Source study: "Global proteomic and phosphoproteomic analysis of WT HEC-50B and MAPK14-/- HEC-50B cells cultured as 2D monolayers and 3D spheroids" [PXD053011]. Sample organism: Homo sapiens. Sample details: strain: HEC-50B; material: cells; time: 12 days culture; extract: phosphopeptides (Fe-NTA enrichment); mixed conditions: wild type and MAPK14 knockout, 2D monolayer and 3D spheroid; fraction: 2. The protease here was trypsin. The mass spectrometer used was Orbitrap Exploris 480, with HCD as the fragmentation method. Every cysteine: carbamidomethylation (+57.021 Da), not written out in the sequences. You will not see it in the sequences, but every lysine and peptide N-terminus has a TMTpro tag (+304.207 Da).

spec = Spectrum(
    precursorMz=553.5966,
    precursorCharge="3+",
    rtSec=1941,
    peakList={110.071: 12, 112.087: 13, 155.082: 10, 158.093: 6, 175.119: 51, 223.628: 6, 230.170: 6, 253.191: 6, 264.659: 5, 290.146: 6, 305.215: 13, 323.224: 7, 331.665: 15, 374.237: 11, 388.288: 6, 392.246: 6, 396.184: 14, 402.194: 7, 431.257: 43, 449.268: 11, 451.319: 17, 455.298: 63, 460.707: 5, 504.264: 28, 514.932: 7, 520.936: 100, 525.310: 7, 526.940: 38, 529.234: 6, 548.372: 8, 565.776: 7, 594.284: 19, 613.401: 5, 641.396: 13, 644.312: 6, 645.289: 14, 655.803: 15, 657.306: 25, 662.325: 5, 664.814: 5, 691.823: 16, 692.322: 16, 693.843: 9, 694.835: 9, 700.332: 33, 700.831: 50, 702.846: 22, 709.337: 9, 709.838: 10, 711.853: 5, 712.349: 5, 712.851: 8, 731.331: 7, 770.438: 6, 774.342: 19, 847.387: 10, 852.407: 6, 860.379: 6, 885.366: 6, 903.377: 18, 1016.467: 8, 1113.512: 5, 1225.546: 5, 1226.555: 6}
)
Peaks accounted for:
- 175.119: y1
- 290.146: y2
- 223.628: y3^2
- 662.325: y5
- 331.665: y5^2
- 396.184: y6^2
- 460.707: y7^2
- 565.776: y9^2
- 594.284: y10^2
- 529.234: b2
- 158.093: y1-NH3
- 644.312: y5-H2O
- 645.289: y5-NH3
- 774.342: y6-NH3
- 903.377: y7-NH3
- 1016.467: y8-NH3
- 1113.512: y9-NH3
- 431.257: b2-H3PO4
- 641.396: b4-H3PO4
- 770.438: b5-H3PO4
- 693.843: b10-H3PO4^2
- 520.936: precursor-H3PO4^3
- 155.082: GP internal
- 112.087: R-NH3 immonium
- 305.215: intact tag
Peptide call: S[Phospho]GPLEESERDR
Assignment confidence: 99%
Chemical formula: C58[13C]7H109N18[15N]2O28P
Theoretical neutral mass: 1657.7633 Da
Intensity explained: 44%
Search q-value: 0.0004
Order not shown by the fragments: P3-L4, S7-E8